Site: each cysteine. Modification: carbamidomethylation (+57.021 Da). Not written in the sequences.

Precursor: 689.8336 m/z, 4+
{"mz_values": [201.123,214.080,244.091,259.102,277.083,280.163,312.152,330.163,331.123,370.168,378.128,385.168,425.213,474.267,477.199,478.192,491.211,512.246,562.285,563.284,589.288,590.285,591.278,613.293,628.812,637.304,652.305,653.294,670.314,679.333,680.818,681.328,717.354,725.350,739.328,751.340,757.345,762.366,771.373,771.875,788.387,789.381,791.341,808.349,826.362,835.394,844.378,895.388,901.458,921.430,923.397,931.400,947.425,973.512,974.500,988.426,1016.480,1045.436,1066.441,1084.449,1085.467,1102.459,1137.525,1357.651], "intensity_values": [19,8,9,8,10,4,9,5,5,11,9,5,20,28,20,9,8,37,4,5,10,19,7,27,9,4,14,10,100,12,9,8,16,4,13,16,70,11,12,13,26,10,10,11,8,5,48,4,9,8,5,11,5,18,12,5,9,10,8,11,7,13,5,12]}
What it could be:
  VTEM[Oxidation]IVQRPGETPSLGGGSSSGTSSYR (confidence 0.99)
Formula: C113H186N34O44S | Calculated monoisotopic mass: 2755.3083 Da | Share of listed intensity explained: 67% | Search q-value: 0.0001 | Measured neutral mass: 2755.305 Da | Order not shown by the fragments: V1-T2, V6-R8, P9-E11, P13-S14, S25-R27
Fragment annotation: b2 (201.123) | int GGGS (259.102) | int EM[Oxidation] (277.083) | b3-H2O (312.152) | b3 (330.163) | y7-H2O²⁺ (370.168) | int PGET (385.168) | y3 (425.213) | b4 (477.199) | y4 (512.246) | a5 (562.285) | b5 (590.285) | y5 (613.293) | b11²⁺ (628.812) | y6-H2O (652.305) | y6-NH3 (653.294) | y6 (670.314) | b12²⁺ (679.333) | y7-H2O (739.328) | y7 (757.345) | b14-H2O²⁺ (762.366) | b14²⁺ (771.373) | b14²⁺ isotope (771.875) | y8-H2O (826.362) | y8 (844.378) | y9 (931.400) | b8 (973.512) | y10 (988.426) | y11 (1045.436) | y12-H2O (1084.449) | y12 (1102.459) | b12 (1357.651)

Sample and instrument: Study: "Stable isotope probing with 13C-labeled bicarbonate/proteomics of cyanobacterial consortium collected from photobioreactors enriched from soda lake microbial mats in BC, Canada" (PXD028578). Experimental condition: organism: cyanobacterial consortium (Candidatus Phormidium alkaliphilum with heterotrophic bacteria); material: cell pellet; treatment: 13C-bicarbonate (2% 13C); setting: stirred photobioreactor, 16:8 h light:dark. Proteins were cut into peptides with trypsin. Fragmentation: HCD; instrument: Q Exactive.